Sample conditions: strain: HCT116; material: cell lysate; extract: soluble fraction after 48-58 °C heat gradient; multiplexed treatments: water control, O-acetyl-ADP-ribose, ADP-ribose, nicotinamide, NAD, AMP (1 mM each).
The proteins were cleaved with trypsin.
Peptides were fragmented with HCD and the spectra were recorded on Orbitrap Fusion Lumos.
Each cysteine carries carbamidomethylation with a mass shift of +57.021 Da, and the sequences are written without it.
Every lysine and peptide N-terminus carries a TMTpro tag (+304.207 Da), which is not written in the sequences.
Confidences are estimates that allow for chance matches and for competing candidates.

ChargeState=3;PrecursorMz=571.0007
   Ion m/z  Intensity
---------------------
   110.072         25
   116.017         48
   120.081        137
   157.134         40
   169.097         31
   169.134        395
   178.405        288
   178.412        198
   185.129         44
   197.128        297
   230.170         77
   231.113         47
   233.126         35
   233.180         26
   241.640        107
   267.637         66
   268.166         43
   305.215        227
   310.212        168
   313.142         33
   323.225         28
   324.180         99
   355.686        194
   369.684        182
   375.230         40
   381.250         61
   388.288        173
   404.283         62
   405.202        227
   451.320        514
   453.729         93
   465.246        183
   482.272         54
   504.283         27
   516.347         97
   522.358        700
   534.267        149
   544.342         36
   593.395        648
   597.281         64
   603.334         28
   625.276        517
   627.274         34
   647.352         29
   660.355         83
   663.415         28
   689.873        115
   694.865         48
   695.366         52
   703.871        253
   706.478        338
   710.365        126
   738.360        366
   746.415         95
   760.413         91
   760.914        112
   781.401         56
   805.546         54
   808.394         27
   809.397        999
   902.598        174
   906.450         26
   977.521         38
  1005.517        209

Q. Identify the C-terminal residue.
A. K = lysine.

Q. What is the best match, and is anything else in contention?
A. CCIAPVLAAK 99%

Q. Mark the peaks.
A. 157.134 (int. IA-CO) | 169.097 (int. AP) | 169.134 (int. PV-CO) | 185.129 (int. IA) | 197.128 (int. PV) | 268.166 (int. APV) | 305.215 (intact tag) | 310.212 (int. PVL) | 381.250 (int. IAPV) | 451.320 (y(1)) | 465.246 (b(1)) | 522.358 (y(2)) | 593.395 (y(3)) | 597.281 (a(2)) | 625.276 (b(2)) | 706.478 (y(4)) | 710.365 (a(3)) | 738.360 (b(3)) | 781.401 (a(4)) | 805.546 (y(5)) | 809.397 (b(4)) | 902.598 (y(6)) | 906.450 (b(5)) | 977.521 (a(6)) | 1005.517 (b(6))

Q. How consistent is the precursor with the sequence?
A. The error is -0.9 ppm, given a calculated m/z of 571.0012.